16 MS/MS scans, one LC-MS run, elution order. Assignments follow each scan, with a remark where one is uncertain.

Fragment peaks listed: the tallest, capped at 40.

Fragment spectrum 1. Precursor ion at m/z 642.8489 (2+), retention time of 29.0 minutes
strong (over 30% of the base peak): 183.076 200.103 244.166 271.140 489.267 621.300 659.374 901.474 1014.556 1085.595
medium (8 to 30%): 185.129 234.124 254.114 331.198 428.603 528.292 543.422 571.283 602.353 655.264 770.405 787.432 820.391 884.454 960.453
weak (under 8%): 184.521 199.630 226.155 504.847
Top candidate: AQALNQGLGTSPK, 99%
Modified residues: none
Molecular formula: C54H93N17O19
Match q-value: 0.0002
Source protein: Polysulfide reductase, subunit B, putative (CT0495, Q8KF37)
Position in protein: 181-193
Observed mass: 1283.683 Da
Peak assignments:
b2-NH3: 183.076
int AL: 185.129
b2: 200.103
y2-H2O: 226.155
y2: 244.166
b3-NH3: 254.114
b3: 271.140
y3: 331.198
y5: 489.267
y6: 602.353
y7: 659.374
y8-NH3: 770.405
y8: 787.432
y9-NH3: 884.454
y9: 901.474
y10: 1014.556
y11: 1085.595

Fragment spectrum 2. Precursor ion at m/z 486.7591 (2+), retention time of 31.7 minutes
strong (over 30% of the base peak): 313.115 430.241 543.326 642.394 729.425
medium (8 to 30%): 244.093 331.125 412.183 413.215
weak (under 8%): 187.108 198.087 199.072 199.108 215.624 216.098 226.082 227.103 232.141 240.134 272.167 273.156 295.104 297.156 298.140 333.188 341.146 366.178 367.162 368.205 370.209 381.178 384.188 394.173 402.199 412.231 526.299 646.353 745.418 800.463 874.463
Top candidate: DGASVLPTGR, 99%
Modified residues: none
Molecular formula: C40H69N13O15
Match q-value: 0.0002
Source protein: magnesium chelatase (CT1955, H2VFJ5)
Position in protein: 893-902
Observed mass: 971.504 Da
Peak assignments:
int SV: 187.108
int PT: 199.108
a3: 216.098
b3-H2O: 226.082
y2: 232.141
b3: 244.093
y5(2+): 272.167
b4-H2O: 313.115
b4: 331.125
y3: 333.188
b5-H2O: 412.183
y4-H2O: 412.231
y4-NH3: 413.215
y4: 430.241
y5-NH3: 526.299
y5: 543.326
y6: 642.394
y7: 729.425
y8: 800.463

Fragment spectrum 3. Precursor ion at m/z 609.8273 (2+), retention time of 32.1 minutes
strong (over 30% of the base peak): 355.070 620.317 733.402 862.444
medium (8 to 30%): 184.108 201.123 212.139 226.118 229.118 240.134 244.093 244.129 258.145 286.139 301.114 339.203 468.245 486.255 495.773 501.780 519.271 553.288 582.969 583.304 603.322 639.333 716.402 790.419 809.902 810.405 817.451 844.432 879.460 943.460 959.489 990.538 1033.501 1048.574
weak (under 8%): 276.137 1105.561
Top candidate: LDKELTMNVR, 99%
Modified residues: none
Molecular formula: C51H91N15O17S
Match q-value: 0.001
Source protein: Cell shape-determining protein MreB (mreB-1, Q8KEY5)
Position in protein: 221-230
Observed mass: 1217.640 Da
Peak assignments:
a2: 201.123
b2: 229.118
int KE-H2O: 240.134
int DK: 244.129
int KE: 258.145
b3-H2O: 339.203
b4-H2O: 468.245
b4: 486.255
y8(2+): 495.773
y4: 519.271
y9(2+): 553.288
y5: 620.317
y6: 733.402
y7-H2O: 844.432
y7: 862.444
y8: 990.538
y9: 1105.561

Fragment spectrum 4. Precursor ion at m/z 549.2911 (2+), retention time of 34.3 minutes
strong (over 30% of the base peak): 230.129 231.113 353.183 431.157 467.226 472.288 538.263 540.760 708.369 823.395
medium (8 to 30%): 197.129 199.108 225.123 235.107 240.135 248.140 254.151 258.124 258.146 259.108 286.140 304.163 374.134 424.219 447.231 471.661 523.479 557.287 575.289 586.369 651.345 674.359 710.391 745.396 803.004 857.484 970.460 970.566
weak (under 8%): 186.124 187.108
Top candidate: (pyro)-QLQAVQNASR, 98%
Modified residues: cyclisation to pyroglutamate on the N-terminus
Molecular formula: C45H76N16O16
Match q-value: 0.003
Source protein: Gamma-glutamyl phosphate reductase (proA, Q8KCE9)
Position in protein: 10-19
Observed mass: 1096.568 Da
Peak assignments:
a2: 197.129
b2: 225.123
b3: 353.183
b4: 424.219
y4: 447.231
y5: 575.289
b6: 651.345
y6: 674.359
y7: 745.396

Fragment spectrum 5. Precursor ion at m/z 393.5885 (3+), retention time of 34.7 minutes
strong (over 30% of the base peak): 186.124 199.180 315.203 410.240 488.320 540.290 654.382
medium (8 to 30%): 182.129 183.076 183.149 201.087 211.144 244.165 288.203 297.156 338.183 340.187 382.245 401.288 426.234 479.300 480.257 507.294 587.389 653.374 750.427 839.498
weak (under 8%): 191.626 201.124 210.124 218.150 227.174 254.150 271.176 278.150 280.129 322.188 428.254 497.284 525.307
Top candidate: LIIGKPIEPAK, 99%
Modified residues: none
Molecular formula: C56H99N13O14
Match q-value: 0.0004
Source protein: 1-acyl-sn-glycerol-3-phosphate acyltransferase (plsC, Q8KAW5)
Position in protein: 201-211
Observed mass: 1177.744 Da
Peak assignments:
a2: 199.180
y2-NH3: 201.124
y2: 218.150
b2: 227.174
y3: 315.203
int PIE: 340.187
y4-H2O: 426.234
y6: 654.382
y8: 839.498

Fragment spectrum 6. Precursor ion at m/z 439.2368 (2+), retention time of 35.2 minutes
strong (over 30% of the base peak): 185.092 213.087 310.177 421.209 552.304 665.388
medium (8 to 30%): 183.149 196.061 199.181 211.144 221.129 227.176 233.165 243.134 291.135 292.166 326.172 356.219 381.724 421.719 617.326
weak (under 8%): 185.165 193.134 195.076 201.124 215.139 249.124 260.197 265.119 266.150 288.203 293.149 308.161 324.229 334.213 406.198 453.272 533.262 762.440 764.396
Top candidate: DPLLEYK, 99%
Modified residues: none
Molecular formula: C41H64N8O13
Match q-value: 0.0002
Source protein: Protein translocase subunit SecA (secA, Q8KD18)
Position in protein: 911-917
Observed mass: 876.459 Da
Peak assignments:
int PL-CO: 183.149
a2: 185.092
b2-H2O: 195.076
int LL-CO: 199.181
int PL: 211.144
b2: 213.087
int LE-CO: 215.139
int LL: 227.176
int LE: 243.134
y2-H2O: 292.166
y2-NH3: 293.149
b3-H2O: 308.161
y2: 310.177
int PLL: 324.229
b3: 326.172
int LLE: 356.219
y6(2+): 381.724
int LEY: 406.198
y3-H2O: 421.209
int PLLE: 453.272
y4: 552.304
y5: 665.388
y6: 762.440

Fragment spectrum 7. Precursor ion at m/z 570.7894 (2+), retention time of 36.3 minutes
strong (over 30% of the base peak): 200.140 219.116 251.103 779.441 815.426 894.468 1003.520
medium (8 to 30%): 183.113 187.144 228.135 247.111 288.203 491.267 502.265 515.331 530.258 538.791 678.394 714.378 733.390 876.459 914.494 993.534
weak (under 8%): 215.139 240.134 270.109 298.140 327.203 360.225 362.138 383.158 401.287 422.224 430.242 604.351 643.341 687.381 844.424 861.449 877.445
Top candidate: M(ox)VDTYNLIR, 99%
Modified residues: oxidation on M1
Molecular formula: C49H81N13O16S
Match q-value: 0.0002
Source protein: Carboxyl-terminal protease (ctpA-1, Q8KD83)
Position in protein: 32-40
Observed mass: 1139.564 Da
Peak assignments:
b2-CH4SO: 183.113
a2: 219.116
b2: 247.111
y2: 288.203
b3-CH4SO: 298.140
b3: 362.138
y3: 401.287
y4: 515.331
p-CH4SO(2+): 538.791
y5: 678.394
y6: 779.441
y7-H2O: 876.459
y7-NH3: 877.445
y7: 894.468
y8: 993.534
Probably co-isolated: NLVTALPEER/2 at m/z 571.31, with b2 228.135, b3 327.203, y4 530.258, y5 643.341, y6 714.378, y7 815.426, y8 914.494

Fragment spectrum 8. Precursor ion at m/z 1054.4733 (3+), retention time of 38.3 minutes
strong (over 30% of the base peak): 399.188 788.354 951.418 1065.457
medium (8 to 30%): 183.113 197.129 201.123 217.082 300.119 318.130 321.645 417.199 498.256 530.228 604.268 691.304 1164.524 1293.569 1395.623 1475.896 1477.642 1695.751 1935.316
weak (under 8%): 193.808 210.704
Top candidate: VTDTVPVAGM(ox)ENTAFAM(ox)TEVNYPSGENER, 90%
Modified residues: oxidation on M10 and oxidation on M17
Molecular formula: C132H205N35O51S2
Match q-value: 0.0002
Source protein: Maltokinase (treS, Q8KAR7)
Position in protein: 613-641
Observed mass: 3160.398 Da
Peak assignments:
b2-H2O: 183.113
int VP: 197.129
b2: 201.123
int TD: 217.082
int TDT-H2O: 300.119
int TDT: 318.130
b4-H2O: 399.188
b4: 417.199
b5-H2O: 498.256
y5: 604.268
y6: 691.304
y7: 788.354
y8: 951.418
y9: 1065.457
y10: 1164.524
y11: 1293.569
y15-CH4SO: 1695.751

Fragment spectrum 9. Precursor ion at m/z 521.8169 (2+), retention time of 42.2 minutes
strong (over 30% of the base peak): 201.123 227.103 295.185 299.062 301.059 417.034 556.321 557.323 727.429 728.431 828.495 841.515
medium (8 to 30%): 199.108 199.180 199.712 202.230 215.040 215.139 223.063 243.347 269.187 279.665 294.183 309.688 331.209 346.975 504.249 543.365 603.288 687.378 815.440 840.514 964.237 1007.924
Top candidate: ITGIDLVVGR, 90%
Modified residues: none
Molecular formula: C46H83N13O14
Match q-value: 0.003
Source protein: Hydrogenase maturation factor HypA (hypA, Q8KBI8)
Position in protein: 26-35
Observed mass: 1041.619 Da
Peak assignments:
b2: 215.139
y3: 331.209
y5: 543.365
y8: 828.495

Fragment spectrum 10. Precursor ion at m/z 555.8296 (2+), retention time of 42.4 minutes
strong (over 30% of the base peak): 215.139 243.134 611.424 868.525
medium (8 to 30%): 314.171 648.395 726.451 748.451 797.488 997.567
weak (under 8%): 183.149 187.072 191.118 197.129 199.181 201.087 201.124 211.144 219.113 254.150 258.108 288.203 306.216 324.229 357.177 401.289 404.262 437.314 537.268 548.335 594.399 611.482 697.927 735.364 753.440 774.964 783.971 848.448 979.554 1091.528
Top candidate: LEAADPLLLR, 99%
Modified residues: none
Molecular formula: C50H87N13O15
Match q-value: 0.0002
Source protein: Oxidoreductase, FAD-binding (CT1139, Q8KDB5)
Position in protein: 544-553
Observed mass: 1109.645 Da
Peak assignments:
int PL-CO: 183.149
int AD: 187.072
int EA: 201.087
int PL: 211.144
a2: 215.139
b2: 243.134
int AAD: 258.108
y2: 288.203
y5(2+): 306.216
b3: 314.171
int PLL: 324.229
y3: 401.289
int PLLL: 437.314
y5-NH3: 594.399
y5: 611.424
y6: 726.451
y7: 797.488
y8: 868.525
y9-H2O: 979.554
y9: 997.567
Probably co-isolated: FAELINEITDDTRK/3 at m/z 555.62, with b2 219.113, y3 404.262, y6 735.364, y7 848.448, y9 1091.528

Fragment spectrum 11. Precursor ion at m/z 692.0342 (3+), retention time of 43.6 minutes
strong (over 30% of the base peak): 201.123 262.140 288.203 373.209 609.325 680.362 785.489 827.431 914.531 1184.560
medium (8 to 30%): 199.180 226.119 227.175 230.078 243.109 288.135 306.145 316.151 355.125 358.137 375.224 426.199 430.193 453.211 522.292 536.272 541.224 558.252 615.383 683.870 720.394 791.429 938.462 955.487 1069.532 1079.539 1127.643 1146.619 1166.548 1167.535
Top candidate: IIESM(ox)PQLGGQLAALYPEK, 90%
Modified residues: oxidation on M5
Molecular formula: C93H152N22O29S
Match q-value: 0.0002
Source protein: Ferredoxin--NADP reductase (CT1512, Q8KCB2)
Position in protein: 42-60
Observed mass: 2073.081 Da
Peak assignments:
a2: 199.180
b2: 227.175
y3: 373.209
y4: 536.272
y6: 720.394
y7: 791.429
y11: 1146.619
Probably co-isolated: SLNNQFASFIDK/2 at m/z 692.35, with b2 201.123, y2 262.140, y3 375.224, y4 522.292, y5 609.325, y6 680.362, y7 827.431, y8 955.487, y9 1069.532

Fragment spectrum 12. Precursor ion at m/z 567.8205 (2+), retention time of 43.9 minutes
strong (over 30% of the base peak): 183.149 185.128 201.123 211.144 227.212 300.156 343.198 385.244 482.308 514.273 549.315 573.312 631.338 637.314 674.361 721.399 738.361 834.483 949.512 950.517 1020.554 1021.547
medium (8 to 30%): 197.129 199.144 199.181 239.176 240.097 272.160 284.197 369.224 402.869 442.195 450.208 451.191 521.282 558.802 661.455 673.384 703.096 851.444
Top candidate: IGLLTPAFM(ox)R, 90%
Modified residues: oxidation on M9
Molecular formula: C52H87N13O13S
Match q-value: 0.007
Source protein: Sec-independent protein translocase protein TatC (tatC, Q8KD48)
Position in protein: 175-184
Observed mass: 1133.626 Da
Peak assignments:
b3: 284.197
y5-CH4SO: 573.312
y5: 637.314
y6-CH4SO: 674.361
y6: 738.361
y7: 851.444
y9: 1021.547

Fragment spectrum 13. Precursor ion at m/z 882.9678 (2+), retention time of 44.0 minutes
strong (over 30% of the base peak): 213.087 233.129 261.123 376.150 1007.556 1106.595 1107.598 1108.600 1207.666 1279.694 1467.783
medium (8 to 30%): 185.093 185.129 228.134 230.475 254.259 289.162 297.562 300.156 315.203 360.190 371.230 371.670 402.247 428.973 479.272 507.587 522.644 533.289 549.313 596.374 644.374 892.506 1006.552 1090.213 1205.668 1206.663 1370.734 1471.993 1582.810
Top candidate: AIDPYVTNTQLFLNR, 90%
Modified residues: none
Molecular formula: C80H125N21O24
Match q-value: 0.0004
Source protein: Adenylosuccinate synthetase (purA, Q8KAK6)
Position in protein: 207-221
Observed mass: 1763.921 Da
Peak assignments:
b2: 185.129
y2: 289.162
b3: 300.156
y3: 402.247
y4: 549.313
y9: 1106.595
y10: 1205.668

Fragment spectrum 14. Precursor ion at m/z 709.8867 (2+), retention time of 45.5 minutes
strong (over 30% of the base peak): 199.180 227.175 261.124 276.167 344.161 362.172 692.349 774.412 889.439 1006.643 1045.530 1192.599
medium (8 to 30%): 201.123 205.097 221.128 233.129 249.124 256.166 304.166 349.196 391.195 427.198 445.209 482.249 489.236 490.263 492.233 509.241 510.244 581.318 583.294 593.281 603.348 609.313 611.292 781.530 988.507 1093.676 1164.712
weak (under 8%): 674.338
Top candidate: LLFGVDGNIVDTR, 99%
Modified residues: none
Molecular formula: C63H103N17O20
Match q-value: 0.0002
Source protein: Ferric siderophore receptor, putative, TonB receptor family (CT1953, Q8KB41)
Position in protein: 507-519
Observed mass: 1417.759 Da
Peak assignments:
a2: 199.180
int FG: 205.097
b2: 227.175
y2: 276.167
int FGV: 304.166
y3: 391.195
y4: 490.263
y5: 603.348
y7: 774.412
y8: 889.439
y9: 988.507
y10: 1045.530
y11: 1192.599

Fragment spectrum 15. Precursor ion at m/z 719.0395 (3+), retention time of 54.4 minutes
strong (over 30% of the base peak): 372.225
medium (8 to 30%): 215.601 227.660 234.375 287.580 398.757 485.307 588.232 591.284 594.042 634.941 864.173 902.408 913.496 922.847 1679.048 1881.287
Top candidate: GNPGGYLDQAVAVADELLPAGK, 60%; or something else, 40%
Observed mass: 2154.097 Da
Peak assignments:
y4: 372.225
y5: 485.307
b9: 902.408
y9: 913.496

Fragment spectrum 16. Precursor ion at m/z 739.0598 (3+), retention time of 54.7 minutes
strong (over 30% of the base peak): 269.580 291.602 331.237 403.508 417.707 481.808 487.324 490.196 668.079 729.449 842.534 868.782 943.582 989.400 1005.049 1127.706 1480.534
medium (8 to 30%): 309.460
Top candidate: AAAEM(ox)AAGNDAVAITLLEGVLAK, 90%
Modified residues: oxidation on M5
Molecular formula: C95H163N25O33S
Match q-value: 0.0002
Source protein: Thioredoxin (CT1215, Q8KD40)
Position in protein: 117-139
Observed mass: 2214.158 Da
Peak assignments:
y3: 331.237
y5: 487.324
b5: 490.196
y7: 729.449
y8: 842.534
y9: 943.582
b11: 989.400
y11: 1127.706

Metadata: Species of origin: Chlorobaculum tepidum TLS. Sample conditions: material: extracellular sulfur globules; time: 40 hours post incubation. The peptides come from proteins digested with trypsin. The method of fragmentation was HCD.